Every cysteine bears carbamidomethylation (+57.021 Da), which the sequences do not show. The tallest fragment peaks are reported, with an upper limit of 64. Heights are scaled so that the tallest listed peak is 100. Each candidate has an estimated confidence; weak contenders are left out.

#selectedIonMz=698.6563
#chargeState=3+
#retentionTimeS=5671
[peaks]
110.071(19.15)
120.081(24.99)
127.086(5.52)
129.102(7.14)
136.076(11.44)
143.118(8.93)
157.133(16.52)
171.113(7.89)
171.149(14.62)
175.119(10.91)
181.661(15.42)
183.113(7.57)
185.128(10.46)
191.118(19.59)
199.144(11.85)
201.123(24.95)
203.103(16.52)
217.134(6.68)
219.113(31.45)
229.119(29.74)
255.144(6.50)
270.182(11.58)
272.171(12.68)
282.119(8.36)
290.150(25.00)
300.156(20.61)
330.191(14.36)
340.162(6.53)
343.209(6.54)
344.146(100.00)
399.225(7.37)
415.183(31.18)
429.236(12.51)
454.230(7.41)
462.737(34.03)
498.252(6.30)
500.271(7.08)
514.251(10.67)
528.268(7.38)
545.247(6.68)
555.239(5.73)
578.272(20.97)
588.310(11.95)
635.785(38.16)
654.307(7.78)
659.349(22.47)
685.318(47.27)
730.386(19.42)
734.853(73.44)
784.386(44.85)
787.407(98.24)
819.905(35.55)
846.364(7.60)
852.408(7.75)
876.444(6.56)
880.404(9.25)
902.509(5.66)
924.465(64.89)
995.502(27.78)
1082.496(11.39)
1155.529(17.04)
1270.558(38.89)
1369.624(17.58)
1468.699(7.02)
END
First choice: FAAIASGAYCPEHLEHHPS (0.90)
PTMs: only the fixed ones
Formula: C93H132N26O28S
Theoretical neutral mass: 2092.9425 Da
Intensity explained: 13%
Bonds covered: 6 of 18
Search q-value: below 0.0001
Residues whose order the peaks leave open: F1-A2, A5-C10, P11-H16, P18-S19
Assigned peaks:
  203.103 y2
  340.162 y3
  1082.496 y9
  846.364 y15²⁺
  219.113 b2
  290.150 b3
  191.118 a2
  110.071 H immonium
  120.081 F immonium
  136.076 Y immonium
Likely interfering peptide: LDDLAVVVDCAHGAASSAAPR, 3+, precursor 699.01. Ions: y1 175.119, b2 229.119, y2 272.171, y3 343.209, b3 344.146, b5 528.268, y6 588.310, y7 659.349, y8 730.386, y9 787.407, y10 924.465, y11 995.502, y12 1155.529, y13 1270.558, y14 1369.624, y15 1468.699

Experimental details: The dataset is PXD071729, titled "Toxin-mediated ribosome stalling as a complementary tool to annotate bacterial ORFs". This one is from Mycobacterium tuberculosis H37Rv. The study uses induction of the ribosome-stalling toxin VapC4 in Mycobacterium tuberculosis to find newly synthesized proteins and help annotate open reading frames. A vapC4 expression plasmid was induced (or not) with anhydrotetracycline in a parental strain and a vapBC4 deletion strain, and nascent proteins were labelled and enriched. The digestion used trypsin. Spectrometer: Orbitrap Eclipse.